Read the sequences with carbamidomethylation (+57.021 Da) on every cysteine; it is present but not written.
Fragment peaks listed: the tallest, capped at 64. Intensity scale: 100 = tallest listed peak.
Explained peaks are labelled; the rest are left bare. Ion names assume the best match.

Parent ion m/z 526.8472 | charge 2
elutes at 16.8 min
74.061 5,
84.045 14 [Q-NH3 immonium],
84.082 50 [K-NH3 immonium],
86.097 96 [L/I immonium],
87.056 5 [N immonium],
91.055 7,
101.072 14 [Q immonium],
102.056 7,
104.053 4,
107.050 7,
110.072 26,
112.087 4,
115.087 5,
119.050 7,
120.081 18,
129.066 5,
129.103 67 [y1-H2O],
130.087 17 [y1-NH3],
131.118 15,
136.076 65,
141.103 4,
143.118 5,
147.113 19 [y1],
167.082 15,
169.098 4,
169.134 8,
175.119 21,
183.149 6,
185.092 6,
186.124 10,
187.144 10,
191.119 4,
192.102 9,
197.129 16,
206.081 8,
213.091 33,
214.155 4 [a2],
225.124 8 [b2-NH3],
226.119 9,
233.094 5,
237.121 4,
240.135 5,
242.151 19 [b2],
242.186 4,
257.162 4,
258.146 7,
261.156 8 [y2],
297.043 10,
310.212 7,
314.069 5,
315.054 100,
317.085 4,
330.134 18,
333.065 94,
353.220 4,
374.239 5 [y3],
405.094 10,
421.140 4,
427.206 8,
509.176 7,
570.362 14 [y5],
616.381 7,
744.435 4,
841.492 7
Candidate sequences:
  IQLKPVLNK [very high, 99%]
Mods: none
Formula: C49H89N13O12
Mass error: +4.3 ppm
Explained intensity: 34%
Cleavages seen: 5 of 8
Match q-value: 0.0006
Organism: Saccharomyces cerevisiae
Precursor neutral mass: 1051.680 Da
Order not fixed by the main ion series: I1-Q2, L3-K4, P5-V6

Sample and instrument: The sample analysed here came from Saccharomyces cerevisiae. Conditions of this sample: strain: BY4741; material: anti-HA immunoprecipitate of cell lysate; genotype: rub1 deletion expressing HA-tagged P. falciparum NEDD8; treatment: anti-HA immunoprecipitation; medium: YPD; extract: in-gel tryptic digest. Digest: trypsin. Measured on Q Exactive HF (HCD).